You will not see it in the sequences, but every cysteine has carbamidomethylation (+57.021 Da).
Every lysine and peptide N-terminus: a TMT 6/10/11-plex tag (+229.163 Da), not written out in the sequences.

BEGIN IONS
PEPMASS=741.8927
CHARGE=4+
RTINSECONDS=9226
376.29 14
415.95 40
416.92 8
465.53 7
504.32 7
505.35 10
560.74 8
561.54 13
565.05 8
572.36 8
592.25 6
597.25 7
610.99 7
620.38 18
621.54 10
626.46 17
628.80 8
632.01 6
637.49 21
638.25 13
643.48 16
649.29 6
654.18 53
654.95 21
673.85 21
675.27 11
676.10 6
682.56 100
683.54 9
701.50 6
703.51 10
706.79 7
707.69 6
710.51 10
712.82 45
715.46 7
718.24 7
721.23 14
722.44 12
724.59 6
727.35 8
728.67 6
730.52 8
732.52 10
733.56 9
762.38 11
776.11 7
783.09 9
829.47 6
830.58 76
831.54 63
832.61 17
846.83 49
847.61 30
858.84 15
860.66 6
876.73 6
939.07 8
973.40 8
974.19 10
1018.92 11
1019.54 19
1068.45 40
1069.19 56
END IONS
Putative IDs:
#1 TGLQHQIIWPCQPSCVPLDEK, 99%
Formula: C126[13C]8H212N32[15N]2O37S2 | Calculated monoisotopic mass: 2963.5403 Da | Bond coverage: 9 of 20 | Protein: Arylsulfatase B (ARSB, P15848) | Protein positions: 107-127 | Protein's organism: Homo sapiens | Residues whose order the peaks leave open: T1-I7, I8-W9, P10-C11, P13-C15, P17-L18
Marked peaks:
- 376.29: y1
- 505.35: y2
- 620.38: y3
- 830.58: y5
- 415.95: y5²⁺
- 465.53: y6²⁺
- 637.49: y9²⁺
- 701.50: y10²⁺
- 504.32: b7²⁺
- 654.18: b9²⁺
- 846.83: b12²⁺
- 1018.92: b15²⁺
- 1068.45: b16²⁺
- 715.46: y4-H2O
- 621.54: y3 M+1

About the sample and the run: The sample originates from Homo sapiens. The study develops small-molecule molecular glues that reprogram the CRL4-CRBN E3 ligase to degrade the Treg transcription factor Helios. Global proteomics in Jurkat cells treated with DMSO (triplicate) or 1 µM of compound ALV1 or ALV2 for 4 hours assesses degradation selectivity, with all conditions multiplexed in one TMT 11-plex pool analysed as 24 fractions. Recorded for this sample: run type: fraction series; strain: Jurkat; material: cells; health: T-cell acute lymphoblastic leukemia cell line; time: 4 hours; tmt channels: vehicle (DMSO) x3, ALV1 1 µM, ALV2 1 µM; fraction: 21. The sample was digested using trypsin. The measurements used Orbitrap Fusion Lumos as the mass spectrometer and CID for fragmentation. The fragment scans are low resolution (about ±0.5 m/z).